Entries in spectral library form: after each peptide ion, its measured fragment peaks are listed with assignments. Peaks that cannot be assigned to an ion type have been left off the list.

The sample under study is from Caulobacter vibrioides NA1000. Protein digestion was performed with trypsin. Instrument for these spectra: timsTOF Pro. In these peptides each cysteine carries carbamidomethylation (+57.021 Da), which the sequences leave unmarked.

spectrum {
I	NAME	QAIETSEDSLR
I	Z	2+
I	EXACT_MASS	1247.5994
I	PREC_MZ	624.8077
        mz        int      label
--------------------------------
   243.131         60 IE internal
   295.177         80     b3-H2O
   296.161        143     b3-NH3
   313.184        148         b3
   344.179         29 IET internal
   358.207         25     y3-NH3
   375.234        278         y3
   424.216        105     b4-H2O
   425.202        102     b4-NH3
   433.153         39 TSED internal
   442.230        102         b4
   490.261        146         y4
   516.256         54  y9-H2O 2+
   525.251        179      y9 2+
   543.275         32         b5
   601.291         43     y5-H2O
   619.305        261         y5
   706.335        923         y6
   789.376         60     y7-H2O
   807.382        999         y7
   856.363         46     b8-H2O
   874.385         64         b8
   918.414        250     y8-H2O
   936.426        911         y8
  1049.512        299         y9
  1120.543        119        y10
  1248.611        227  precursor
}
ID confidence: very strong

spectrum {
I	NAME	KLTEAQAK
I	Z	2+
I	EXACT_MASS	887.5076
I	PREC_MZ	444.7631
        mz        int      label
--------------------------------
   242.185         42         b2
   302.134         53 TEA internal
   325.224         29     b3-H2O
   328.195         28     y3-H2O
   346.207        166         y3
   400.184         40 EAQA internal
   415.216         33 LTEA internal
   417.252        137         y4
   546.287        119         y5
   647.333        719         y6
   671.378         51         b6
   742.414         63         b7
   743.390         49     y7-NH3
   760.420        999         y7
}
ID confidence: very strong

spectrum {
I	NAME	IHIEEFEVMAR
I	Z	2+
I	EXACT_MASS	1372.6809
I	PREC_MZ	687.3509
        mz        int      label
--------------------------------
   223.154         45         a2
   251.150        277         b2
   362.181         11 HIE-H2O internal
   364.234        163         b3
   377.192         40         y3
   380.189         16 HIE internal
   406.161         13 EEF internal
   476.262         40         y4
   493.274         25         b4
   605.307         62         y5
   622.300         43 y10-NH3 2+
   622.316         34         b5
   630.804        364     y10 2+
   678.344         48 precursor-H2O 2+
   751.368         11     b6-H2O
   752.376         91         y6
   881.419        107         y7
   898.423         27         b7
   992.449         12     y8-H2O
  1010.458        314         y8
  1123.544        333         y9
  1260.603        694        y10
  1373.690        999  precursor
}
ID confidence: very strong

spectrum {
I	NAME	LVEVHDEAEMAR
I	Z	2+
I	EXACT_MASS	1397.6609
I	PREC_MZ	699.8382
        mz        int      label
--------------------------------
   213.158        252         b2
   314.207         73         a3
   324.191         90     b3-H2O
   342.205        337         b3
   352.160        123 VHD internal
   360.168         60     y3-NH3
   377.192         44         y3
   441.270        232         b4
   577.277        368         y5
   578.334        146         b5
   593.765        102     y10 2+
   706.310        120         y6
   821.346        998         y7
   822.405         45         b7
   893.430        176         b8
   958.404        999         y8
  1057.480        519         y9
  1168.497         49    y10-H2O
  1186.507        447        y10
}
ID confidence: very strong